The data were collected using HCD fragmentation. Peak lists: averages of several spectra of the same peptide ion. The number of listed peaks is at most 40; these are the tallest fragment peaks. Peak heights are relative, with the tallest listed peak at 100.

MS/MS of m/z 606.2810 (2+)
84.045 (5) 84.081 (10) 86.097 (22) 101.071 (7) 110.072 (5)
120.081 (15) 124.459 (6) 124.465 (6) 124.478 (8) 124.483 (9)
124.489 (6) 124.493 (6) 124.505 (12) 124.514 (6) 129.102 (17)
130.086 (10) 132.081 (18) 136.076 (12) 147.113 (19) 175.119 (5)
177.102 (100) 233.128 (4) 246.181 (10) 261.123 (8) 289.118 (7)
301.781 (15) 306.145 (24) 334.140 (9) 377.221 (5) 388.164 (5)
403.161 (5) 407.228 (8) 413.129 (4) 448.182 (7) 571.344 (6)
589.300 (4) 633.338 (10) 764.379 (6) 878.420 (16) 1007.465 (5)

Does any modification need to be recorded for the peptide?
Yes; carbamidomethylation on the N-terminus.

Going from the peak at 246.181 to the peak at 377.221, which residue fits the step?
Delta = 131.040; match: methionine (M) (residue mass 131.040).

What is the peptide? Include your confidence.
[+57.0215]-FENMGAQMVK
Reliability: probable
Lower-ranked matches: FE[+57.0215]NMGAQMVK, unlikely
Same sequence; the site is what is uncertain.

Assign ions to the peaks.
a1: 177.102
a2: 306.145
y1: 147.113
y1-H2O: 129.102
y8: 878.420
Imm-F: 120.081
Imm-K-NH3: 84.081
y6: 633.338
y2: 246.181
y1-NH3: 130.086
b2: 334.140
b3: 448.182
Imm-Q: 101.071
y7: 764.379
y3: 377.221
Imm-E-H2O: 84.045
y9: 1007.465
int MGAQ: 388.164

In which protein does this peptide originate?
Chaperonin GroEL (groEL, P0A6F5), residues 66 to 75.